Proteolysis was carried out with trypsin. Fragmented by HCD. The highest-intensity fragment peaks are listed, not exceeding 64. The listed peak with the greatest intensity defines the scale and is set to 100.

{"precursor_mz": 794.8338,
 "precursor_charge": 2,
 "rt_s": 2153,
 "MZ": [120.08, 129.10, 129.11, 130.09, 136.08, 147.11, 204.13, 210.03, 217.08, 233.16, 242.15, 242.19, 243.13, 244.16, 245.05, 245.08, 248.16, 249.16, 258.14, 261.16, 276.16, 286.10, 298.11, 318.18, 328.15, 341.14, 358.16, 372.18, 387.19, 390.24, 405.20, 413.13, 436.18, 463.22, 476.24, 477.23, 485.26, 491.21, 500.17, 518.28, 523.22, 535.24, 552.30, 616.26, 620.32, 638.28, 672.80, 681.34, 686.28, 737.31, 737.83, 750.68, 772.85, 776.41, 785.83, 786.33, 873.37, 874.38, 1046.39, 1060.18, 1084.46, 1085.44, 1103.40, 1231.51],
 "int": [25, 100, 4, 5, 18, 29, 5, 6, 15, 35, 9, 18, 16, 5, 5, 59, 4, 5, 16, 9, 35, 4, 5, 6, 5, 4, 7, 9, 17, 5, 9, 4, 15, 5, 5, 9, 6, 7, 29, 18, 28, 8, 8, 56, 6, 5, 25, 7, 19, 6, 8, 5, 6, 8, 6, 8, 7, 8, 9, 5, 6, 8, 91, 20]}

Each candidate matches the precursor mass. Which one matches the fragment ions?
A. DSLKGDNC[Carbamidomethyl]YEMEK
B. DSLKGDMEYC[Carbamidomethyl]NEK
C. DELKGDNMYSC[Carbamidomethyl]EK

Choice C (DELKGDNMYSC[Carbamidomethyl]EK). Count the b and y ions that match: 3 for A, 3 for B and 13 for C.

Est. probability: 99%
Assigned peaks: y1+ +K at 147.11 | y2+ +E at 276.16 | y3+ +C[Carbamidomethyl] at 436.18 | y4+ +S at 523.22 | y5+ +Y at 686.28 | y8+ +DNM at 1046.39 | y9+ +G at 1103.40 | y10+ +K at 1231.51 | y10++ at 616.26 | y11++ +L at 672.80 | y12++ +E at 737.31 | b2+ +DE at 245.08 | b3+ +L at 358.16 | y1-H2O+ at 129.10 | y1-NH3+ at 130.09 | y2-H2O+ at 258.14 | a2+ at 217.08 | p-H2O++ at 785.83 | internal LK at 242.19 | internal EL at 243.13 | imm Y at 136.08 | p-H2O++ iso1 at 786.33